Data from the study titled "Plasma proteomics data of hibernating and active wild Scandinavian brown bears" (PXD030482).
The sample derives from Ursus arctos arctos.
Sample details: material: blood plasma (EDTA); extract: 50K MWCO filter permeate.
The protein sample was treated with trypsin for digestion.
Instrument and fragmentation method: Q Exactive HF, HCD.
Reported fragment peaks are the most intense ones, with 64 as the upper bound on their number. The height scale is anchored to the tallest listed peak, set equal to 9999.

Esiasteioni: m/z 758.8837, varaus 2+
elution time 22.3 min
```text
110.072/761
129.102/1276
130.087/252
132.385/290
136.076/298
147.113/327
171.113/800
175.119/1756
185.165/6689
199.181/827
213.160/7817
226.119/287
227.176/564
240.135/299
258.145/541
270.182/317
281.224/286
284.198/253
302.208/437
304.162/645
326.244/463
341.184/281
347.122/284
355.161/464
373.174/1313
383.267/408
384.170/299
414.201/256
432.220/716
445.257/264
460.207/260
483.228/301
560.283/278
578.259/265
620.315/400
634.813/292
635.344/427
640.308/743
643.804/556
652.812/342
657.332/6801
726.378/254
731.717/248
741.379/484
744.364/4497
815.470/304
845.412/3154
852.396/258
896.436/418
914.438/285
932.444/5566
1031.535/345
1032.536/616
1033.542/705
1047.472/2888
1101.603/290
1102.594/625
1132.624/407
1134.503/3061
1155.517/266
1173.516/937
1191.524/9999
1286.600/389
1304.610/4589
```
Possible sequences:
1) VLLGSDSTSPQQER - 99%
Molecular formula: C62H105N19O25 | Monoisotopic mass: 1515.7529 Da | Precursor mass error: -0.0 ppm | Intensity explained: 84% | Cleavages seen: 12 of 13 | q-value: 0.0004 | Stretches of unproven order: V1-L2
Identified fragments: y1 (175.119), y2 (304.162), y3 (432.220), y4 (560.283), y5 (657.332), y6 (744.364), y7 (845.412), y8 (932.444), y9 (1047.472), y10 (1134.503), y11 (1191.524), y12 (1304.610), y12++ (652.812), b2 (213.160), b3 (326.244), b4 (383.267), y5-NH3 (640.308), y7-H2O++ (414.201), y8-H2O (914.438), y11-H2O (1173.516), y12-H2O (1286.600), y12-H2O++ (643.804), a2 (185.165), LG internal (171.113), LL-CO internal (199.181), PQ internal (226.119), LL internal (227.176), LGS-H2O internal (240.135), LGS internal (258.145), LLG internal (284.198), GSDS internal (347.122), LGSD internal (373.174)